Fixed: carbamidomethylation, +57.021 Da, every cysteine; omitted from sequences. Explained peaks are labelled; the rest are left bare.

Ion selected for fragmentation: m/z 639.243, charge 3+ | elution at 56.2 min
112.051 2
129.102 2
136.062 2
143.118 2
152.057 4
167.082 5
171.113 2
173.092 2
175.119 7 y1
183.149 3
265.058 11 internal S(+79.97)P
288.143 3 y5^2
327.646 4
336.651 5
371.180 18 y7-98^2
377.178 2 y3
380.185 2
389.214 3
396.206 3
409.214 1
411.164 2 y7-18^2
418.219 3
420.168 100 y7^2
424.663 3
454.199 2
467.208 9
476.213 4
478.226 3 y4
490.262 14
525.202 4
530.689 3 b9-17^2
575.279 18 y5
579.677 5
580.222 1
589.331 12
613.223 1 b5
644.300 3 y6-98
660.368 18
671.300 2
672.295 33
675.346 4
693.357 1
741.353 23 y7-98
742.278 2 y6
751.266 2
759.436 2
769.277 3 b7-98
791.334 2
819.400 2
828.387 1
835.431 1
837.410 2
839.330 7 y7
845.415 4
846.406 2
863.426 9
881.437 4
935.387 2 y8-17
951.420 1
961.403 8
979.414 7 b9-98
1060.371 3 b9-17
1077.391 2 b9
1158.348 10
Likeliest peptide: T(+79.97)SSKESS(+79.97)PIPS(+79.97)PTSDR (confidence 0.25); or TS(+79.97)SKESS(+79.97)PIPS(+79.97)PTSDR (confidence 0.25); or TSS(+79.97)KESS(+79.97)PIPS(+79.97)PTSDR (confidence 0.20); or T(+79.97)SSKES(+79.97)SPIPS(+79.97)PTSDR (confidence 0.10)
The peaks do not settle the modification site.

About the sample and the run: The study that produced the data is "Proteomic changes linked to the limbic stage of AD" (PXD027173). The origin of the sample is Homo sapiens. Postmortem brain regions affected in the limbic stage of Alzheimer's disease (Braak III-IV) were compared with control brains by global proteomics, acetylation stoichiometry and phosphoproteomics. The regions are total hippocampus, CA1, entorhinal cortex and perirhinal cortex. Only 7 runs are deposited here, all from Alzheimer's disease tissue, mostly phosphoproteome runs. Proteins were digested with trypsin. Data were collected with HCD fragmentation on Q Exactive HF.